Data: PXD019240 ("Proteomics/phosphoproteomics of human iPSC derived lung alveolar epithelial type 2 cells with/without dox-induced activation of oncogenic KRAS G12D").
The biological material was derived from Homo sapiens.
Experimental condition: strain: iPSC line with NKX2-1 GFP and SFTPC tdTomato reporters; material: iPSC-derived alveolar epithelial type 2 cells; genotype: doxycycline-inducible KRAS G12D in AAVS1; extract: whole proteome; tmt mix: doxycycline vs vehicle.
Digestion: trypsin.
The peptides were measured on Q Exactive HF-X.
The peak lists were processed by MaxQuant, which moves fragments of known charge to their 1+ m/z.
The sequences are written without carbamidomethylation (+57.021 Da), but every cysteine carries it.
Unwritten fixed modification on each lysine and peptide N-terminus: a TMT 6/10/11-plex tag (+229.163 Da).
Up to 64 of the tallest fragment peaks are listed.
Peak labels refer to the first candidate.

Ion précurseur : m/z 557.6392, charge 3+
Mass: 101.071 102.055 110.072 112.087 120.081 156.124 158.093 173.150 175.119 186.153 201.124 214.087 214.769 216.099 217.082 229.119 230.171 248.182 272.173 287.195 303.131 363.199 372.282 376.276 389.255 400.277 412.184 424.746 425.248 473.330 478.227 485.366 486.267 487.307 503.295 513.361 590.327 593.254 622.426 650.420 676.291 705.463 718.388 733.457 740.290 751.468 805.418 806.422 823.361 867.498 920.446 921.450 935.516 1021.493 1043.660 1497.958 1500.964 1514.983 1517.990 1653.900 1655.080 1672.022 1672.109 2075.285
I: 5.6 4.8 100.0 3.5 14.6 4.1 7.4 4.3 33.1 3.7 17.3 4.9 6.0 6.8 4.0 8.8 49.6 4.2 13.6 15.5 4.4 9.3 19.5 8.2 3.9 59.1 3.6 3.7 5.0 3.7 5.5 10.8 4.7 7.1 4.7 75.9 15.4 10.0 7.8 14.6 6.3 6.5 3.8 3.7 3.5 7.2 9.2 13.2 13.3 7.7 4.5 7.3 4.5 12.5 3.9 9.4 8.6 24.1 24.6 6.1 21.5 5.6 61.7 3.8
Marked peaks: 101.071 (immonium Q) | 110.072 (immonium H) | 112.087 (immonium R-NH3) | 158.093 (y1-NH3) | 175.119 (y1) | 201.124 (SL internal) | 216.099 (SQ internal) | 217.082 (TD internal) | 230.171 (intact tag) | 287.195 (b1) | 303.131 (SQS internal) | 372.282 (a2) | 400.277 (b2) | 424.746 (b6-H2O 2+) | 485.366 (a3) | 486.267 (y4-NH3) | 503.295 (y4) | 513.361 (b3) | 590.327 (y5) | 622.426 (a4) | 650.420 (b4) | 718.388 (y6) | 733.457 (b5-H2O) | 751.468 (b5) | 805.418 (y7) | 920.446 (y8) | 935.516 (b7-H2O) | 1021.493 (y9)
Candidate peptides:
  GILHTDSQSQSLR (99%)
Modified residues: only the fixed ones; Chemical formula: C67[13C]4H120N21[15N]O24; Theoretical neutral mass: 1669.8950 Da; Bond coverage: 10 of 12; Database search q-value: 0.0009; Precursor neutral mass: 1669.896 Da